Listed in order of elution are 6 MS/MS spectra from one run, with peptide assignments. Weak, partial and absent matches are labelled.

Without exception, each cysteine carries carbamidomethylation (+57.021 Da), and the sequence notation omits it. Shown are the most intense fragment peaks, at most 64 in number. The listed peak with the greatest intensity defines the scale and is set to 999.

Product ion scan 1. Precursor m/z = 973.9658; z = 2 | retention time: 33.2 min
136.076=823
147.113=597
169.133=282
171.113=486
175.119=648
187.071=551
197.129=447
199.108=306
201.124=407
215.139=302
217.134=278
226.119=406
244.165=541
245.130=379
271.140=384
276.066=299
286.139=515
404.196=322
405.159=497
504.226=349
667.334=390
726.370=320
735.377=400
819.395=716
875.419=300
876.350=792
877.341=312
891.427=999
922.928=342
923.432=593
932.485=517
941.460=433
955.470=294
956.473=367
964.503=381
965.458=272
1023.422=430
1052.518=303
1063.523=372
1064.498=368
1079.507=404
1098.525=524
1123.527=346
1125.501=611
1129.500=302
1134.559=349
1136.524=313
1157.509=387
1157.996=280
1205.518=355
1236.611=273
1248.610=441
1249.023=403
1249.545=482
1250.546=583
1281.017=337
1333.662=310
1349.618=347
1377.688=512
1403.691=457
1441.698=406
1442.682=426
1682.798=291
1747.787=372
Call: NGVWSPSNTIPDCVVSSK, 0.40; else another sequence or form, 0.60
Peak identities: 147.113 -> y1, 271.140 -> b3, 891.427 -> y8, 965.458 -> precursor-NH3++, 1136.524 -> b11-NH3, 1403.691 -> y13

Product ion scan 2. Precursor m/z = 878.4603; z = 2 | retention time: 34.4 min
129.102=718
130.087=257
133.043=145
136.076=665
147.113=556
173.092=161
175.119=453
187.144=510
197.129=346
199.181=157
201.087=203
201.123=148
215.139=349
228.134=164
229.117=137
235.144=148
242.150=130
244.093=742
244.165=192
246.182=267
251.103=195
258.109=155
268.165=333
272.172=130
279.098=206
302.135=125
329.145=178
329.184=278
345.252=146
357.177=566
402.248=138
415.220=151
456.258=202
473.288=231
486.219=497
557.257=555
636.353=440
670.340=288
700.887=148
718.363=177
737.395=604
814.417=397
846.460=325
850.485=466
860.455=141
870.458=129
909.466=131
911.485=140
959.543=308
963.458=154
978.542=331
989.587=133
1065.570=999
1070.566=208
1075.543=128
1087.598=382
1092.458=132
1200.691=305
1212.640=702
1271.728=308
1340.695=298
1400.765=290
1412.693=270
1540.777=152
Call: unassigned

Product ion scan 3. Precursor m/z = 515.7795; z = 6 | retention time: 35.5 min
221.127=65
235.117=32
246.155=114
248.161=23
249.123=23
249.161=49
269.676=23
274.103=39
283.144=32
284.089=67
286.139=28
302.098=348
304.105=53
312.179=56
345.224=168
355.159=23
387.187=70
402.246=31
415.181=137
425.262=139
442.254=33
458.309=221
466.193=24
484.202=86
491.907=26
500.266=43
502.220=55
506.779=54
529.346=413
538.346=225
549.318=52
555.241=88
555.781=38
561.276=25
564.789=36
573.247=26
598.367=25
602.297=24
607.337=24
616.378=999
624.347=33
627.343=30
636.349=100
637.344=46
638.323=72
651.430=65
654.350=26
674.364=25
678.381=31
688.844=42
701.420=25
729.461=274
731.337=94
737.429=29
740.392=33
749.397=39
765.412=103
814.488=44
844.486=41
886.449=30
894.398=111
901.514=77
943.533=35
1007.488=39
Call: no confident match

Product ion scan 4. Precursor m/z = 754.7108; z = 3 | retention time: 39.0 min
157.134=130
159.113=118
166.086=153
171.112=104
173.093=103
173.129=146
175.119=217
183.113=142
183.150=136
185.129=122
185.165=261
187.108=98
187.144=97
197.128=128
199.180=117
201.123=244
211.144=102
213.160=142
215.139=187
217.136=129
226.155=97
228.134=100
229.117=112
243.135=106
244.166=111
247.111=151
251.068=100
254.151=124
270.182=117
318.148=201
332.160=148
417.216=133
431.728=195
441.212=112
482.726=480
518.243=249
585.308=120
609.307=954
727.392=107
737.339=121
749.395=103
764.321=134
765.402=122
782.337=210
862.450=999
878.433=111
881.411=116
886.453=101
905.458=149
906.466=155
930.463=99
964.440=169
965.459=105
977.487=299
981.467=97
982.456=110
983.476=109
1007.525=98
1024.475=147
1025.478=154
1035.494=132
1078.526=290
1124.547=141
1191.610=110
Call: no reliable match

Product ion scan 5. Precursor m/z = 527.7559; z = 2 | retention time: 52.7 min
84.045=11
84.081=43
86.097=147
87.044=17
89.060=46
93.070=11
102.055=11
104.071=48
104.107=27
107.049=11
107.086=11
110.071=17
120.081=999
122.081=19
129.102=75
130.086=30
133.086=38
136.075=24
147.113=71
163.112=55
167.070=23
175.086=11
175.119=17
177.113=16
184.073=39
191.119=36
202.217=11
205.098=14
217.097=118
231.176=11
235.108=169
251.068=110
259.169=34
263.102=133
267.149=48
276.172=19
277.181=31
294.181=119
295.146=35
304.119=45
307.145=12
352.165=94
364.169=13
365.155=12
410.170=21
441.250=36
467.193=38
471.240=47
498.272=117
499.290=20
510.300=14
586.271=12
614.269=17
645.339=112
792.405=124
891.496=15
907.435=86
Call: no peptide assigned

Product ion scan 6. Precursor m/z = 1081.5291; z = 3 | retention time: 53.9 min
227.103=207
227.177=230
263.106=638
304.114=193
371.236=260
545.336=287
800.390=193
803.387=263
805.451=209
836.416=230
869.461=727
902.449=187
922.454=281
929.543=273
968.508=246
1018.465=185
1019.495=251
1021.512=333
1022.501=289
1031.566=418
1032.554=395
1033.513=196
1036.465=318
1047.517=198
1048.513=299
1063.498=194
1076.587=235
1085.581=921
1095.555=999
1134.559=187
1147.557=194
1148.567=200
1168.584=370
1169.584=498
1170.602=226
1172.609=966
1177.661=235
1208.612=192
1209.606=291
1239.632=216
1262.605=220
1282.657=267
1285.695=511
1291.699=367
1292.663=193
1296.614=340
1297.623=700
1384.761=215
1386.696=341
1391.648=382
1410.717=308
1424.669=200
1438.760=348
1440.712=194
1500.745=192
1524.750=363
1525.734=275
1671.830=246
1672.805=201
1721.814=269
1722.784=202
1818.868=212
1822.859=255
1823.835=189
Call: unknown

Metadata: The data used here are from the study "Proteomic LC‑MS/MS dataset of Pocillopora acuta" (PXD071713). Material from Pocillopora acuta was analysed. Recorded for this sample: material: whole larvae (pool of 10); time: stage 4 settler. For digestion, trypsin was used. The fragmentation method was HCD, and the measurements were made on Q Exactive HF.